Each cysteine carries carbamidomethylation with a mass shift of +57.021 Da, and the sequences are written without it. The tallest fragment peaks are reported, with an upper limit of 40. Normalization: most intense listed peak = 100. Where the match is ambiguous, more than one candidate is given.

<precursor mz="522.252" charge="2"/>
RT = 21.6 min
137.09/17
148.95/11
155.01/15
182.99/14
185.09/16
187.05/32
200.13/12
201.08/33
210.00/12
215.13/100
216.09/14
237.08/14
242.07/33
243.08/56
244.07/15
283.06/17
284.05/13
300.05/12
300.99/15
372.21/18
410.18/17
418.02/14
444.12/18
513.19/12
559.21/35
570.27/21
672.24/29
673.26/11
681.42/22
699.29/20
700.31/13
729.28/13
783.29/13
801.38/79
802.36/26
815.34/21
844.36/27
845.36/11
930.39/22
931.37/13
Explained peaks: 155.01 (y1) | 242.07 (y2) | 444.12 (y4) | 559.21 (y5) | 672.24 (y6) | 801.38 (y7) | 930.39 (y8) | 243.08 (b2) | 372.21 (b3) | 137.09 (y1-H2O) | 783.29 (y7-H2O) | 215.13 (a2) | 513.19 (precursor-H2O^2+) | 673.26 (y6 isotope) | 931.37 (y8 isotope)
Best candidate: LEEIDSDSK[Label:13C(6)15N(2)]
Match probability: 99%
Backbone bonds with an ion: 7 of 8 | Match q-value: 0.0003 | Protein: 2-methoxy-6-polyprenyl-1,4-benzoquinol methylase, mitochondrial (COQ5, P49017) | Residues whose order the peaks leave open: S6-D7

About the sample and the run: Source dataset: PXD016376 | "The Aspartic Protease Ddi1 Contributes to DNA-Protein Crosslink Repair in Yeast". Sample source (organism): Saccharomyces cerevisiae. Experimental condition: material: chromatin fraction. The peptides result from digestion with trypsin. Acquired on Orbitrap Fusion with HCD. MS2 resolution: low (0.5 m/z tolerance).